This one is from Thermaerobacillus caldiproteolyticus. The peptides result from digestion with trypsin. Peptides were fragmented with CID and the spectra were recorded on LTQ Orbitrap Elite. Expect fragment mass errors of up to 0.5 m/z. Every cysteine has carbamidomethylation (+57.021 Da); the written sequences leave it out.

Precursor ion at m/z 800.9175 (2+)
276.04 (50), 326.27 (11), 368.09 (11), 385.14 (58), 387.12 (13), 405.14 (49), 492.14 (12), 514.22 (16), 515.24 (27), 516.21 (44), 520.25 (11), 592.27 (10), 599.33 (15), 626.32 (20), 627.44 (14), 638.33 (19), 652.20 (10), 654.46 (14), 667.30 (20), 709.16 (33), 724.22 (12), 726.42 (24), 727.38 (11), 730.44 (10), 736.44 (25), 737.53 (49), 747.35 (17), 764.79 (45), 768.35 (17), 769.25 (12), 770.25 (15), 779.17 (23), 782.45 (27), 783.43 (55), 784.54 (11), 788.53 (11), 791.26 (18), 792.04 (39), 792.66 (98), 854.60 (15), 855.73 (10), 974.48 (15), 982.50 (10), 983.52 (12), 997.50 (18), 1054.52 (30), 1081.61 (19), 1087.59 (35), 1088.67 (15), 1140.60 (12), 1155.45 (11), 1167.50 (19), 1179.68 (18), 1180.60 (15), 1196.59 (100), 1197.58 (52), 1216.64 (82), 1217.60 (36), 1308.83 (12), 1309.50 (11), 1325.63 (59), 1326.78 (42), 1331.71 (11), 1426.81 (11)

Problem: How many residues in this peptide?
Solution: 14 residues long.

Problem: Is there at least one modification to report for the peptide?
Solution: No modifications to list.

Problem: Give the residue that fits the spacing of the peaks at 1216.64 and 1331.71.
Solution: It works out to 115.07, which fits aspartate (D) (residue mass 115.03).

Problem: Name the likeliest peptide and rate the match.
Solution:
#1 RIDELVQGAVDETR | 99%

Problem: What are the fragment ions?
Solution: 276.04 (y2+), 405.14 (y3+), 520.25 (y4+), 747.35 (y7+), 974.48 (y9+), 1087.59 (y10+), 1216.64 (y11+), 1331.71 (y12+), 385.14 (b3+), 514.22 (b4+), 726.42 (b6+), 982.50 (b9+), 1081.61 (b10+), 1196.59 (b11+), 1325.63 (b12+), 387.12 (y3-H2O+), 368.09 (b3-NH3+), 599.33 (a5+), 792.04 (prec-H2O++), 727.38 (b6+ isotope), 1088.67 (y10+ isotope), 1197.58 (b11+ isotope), 1217.60 (y11+ isotope), 1326.78 (b12+ isotope)

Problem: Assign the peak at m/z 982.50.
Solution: Peak at m/z 982.50, assigned b9+: the first 9 residues (RIDELVQGA), charge 1+.